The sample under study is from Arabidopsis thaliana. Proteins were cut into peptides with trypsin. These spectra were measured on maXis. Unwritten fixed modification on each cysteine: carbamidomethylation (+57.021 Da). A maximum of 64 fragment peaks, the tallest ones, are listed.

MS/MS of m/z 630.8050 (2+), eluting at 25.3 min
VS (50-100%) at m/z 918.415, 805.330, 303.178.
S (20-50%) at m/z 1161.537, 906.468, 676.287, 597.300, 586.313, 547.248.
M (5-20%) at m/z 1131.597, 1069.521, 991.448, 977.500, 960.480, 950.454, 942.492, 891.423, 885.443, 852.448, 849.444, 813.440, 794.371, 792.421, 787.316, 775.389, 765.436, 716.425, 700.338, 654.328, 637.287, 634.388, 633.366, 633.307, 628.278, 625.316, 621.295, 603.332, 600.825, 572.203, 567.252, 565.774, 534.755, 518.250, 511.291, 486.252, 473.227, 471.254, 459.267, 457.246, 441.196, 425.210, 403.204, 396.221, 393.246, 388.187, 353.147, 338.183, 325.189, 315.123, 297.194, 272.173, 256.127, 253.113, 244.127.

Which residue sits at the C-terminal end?
R = arginine.

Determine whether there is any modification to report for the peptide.
None.

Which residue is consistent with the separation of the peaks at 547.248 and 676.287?
The observed gap, 129.039, agrees with the residue mass of glutamate (E), 129.043.

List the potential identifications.
VGSVLEEEDQR 99%

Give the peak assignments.
b3 (244.13), y2 (303.18), b4-H2O (325.19), y4 (547.25), y5 (676.29), y6-H2O (787.32), y6 (805.33), y7 (918.42), y10 (1161.54)

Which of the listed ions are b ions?
b3.